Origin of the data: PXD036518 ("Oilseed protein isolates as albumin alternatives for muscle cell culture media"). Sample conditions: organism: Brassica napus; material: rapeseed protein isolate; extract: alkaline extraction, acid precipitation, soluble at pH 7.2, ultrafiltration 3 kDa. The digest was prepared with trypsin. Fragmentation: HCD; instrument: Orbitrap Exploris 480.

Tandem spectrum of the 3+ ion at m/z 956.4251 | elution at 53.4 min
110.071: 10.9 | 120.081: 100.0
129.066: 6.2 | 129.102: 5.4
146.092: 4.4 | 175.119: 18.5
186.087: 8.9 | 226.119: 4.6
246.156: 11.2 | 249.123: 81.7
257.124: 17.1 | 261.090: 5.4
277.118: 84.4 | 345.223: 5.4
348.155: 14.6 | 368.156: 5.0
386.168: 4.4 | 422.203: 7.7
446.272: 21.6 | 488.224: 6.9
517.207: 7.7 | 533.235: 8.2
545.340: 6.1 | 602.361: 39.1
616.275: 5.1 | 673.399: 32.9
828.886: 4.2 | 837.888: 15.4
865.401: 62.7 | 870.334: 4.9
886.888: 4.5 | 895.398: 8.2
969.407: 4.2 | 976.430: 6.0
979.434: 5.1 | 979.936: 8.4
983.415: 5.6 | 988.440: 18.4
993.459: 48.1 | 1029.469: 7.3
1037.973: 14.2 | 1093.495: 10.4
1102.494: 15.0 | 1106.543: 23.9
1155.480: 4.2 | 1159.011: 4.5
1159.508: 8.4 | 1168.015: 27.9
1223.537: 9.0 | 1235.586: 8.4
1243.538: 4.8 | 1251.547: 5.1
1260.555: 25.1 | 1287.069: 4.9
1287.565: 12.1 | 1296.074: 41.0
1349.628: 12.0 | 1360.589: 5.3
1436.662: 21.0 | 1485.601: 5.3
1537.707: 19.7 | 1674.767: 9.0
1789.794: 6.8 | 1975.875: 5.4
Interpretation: not identified
Neutral mass: 2866.253 Da